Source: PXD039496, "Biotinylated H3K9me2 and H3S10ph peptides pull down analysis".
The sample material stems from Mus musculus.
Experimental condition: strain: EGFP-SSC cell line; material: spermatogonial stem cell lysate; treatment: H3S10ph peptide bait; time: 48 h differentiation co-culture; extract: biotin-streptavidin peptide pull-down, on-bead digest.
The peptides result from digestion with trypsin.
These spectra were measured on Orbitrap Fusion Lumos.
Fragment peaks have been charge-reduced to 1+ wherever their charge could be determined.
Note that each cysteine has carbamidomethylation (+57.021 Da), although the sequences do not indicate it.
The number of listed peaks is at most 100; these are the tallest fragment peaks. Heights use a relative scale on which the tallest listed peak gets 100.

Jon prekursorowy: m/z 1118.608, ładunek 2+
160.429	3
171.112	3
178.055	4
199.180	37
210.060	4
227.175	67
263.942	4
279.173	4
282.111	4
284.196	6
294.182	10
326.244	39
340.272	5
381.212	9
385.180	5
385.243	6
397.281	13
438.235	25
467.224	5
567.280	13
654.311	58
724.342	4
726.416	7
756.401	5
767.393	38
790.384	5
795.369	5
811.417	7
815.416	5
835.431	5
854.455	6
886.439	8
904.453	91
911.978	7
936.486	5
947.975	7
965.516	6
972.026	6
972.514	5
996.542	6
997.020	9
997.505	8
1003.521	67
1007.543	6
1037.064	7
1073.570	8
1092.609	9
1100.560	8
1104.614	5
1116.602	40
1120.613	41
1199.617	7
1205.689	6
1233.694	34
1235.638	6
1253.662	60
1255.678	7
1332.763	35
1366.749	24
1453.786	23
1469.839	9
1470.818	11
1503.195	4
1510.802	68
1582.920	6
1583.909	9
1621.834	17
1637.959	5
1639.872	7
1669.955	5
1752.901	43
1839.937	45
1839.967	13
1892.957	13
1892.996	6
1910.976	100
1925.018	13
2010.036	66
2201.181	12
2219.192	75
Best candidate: LLVASNQGSLHIVHLSEGSFK
Assignment confidence: 0.99
PTMs: none | Chemical formula: C100H162N28O30 | Theoretical neutral mass: 2235.2012 Da | Share of listed intensity explained: 77% | Cleavages seen: 17 of 20 | Protein match: U3 small nucleolar RNA-associated protein 4 homolog (Utp4, Q8R2N2) | Residues: 452-472 | Measured neutral mass: 2235.201 Da | Order taken from the database: N6-Q7, F20-K21
Assigned peaks:
171.112,int VA
199.180,a2
227.175,b2
284.196,int LVA
294.182,y2
326.244,b3
381.212,y3
397.281,b4
438.235,y4
467.224,int HLSE
567.280,y5
654.311,y6
726.416,b7
767.393,y7
811.417,y15-NH3++
886.439,y8-H2O
904.453,y8
972.026,b19++
997.020,y19-NH3++
1003.521,y9
1116.602,y10
1120.613,b11
1233.694,b12
1253.662,y11
1332.763,b13
1366.749,y12
1453.786,y13
1510.802,y14
1582.920,b15
1621.834,y15-NH3
1669.955,b16
1752.901,y16
1839.937,y17
1892.957,y18-H2O
1910.976,y18
1925.018,b19-H2O
2010.036,y19